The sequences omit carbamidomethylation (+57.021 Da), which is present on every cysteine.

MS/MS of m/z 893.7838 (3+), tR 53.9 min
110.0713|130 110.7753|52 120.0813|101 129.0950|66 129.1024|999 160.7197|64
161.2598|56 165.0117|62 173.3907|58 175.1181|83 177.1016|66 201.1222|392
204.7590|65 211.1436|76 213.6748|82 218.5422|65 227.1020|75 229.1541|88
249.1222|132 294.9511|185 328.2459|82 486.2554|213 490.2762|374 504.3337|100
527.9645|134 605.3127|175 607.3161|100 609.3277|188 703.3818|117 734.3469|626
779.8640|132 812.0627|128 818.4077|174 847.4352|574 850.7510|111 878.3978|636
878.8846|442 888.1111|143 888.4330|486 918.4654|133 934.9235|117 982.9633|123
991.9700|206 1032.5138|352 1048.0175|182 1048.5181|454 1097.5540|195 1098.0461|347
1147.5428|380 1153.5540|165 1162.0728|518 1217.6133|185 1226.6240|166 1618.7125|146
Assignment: DIKEVLLLHNNDQDNALEDLMAR - very strong
Chemical formula: C113H187N33O40S
Calculated monoisotopic mass: 2678.3334 Da
Error: -1.4 ppm
Backbone bonds with an ion: 15 of 22
Protein's organism: Homo sapiens
Neutral mass: 2678.330 Da
Order not shown by the fragments: D1-K3, N10-Q13, L20-M21
Ion assignments:
ion	m/z
y1	175.1181
y4	490.2762
y5	605.3127
y6	734.3469
y7	847.4352
y8	918.4654
y9	1032.5138
y10	1147.5428
y14	1618.7125
y15++	878.3978
y16++	934.9235
y18++	1048.0175
y19++	1097.5540
y20++	1162.0728
b4	486.2554
b21++	1217.6133
y17-NH3++	982.9633
y20-NH3++	1153.5540
a2	201.1222
parent-NH3+++	888.1111
H immonium	110.0713
y19++ M+1	1098.0461

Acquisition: The sample analysed here came from Homo sapiens. The proteins underwent trypsin digestion. Fragmentation: HCD.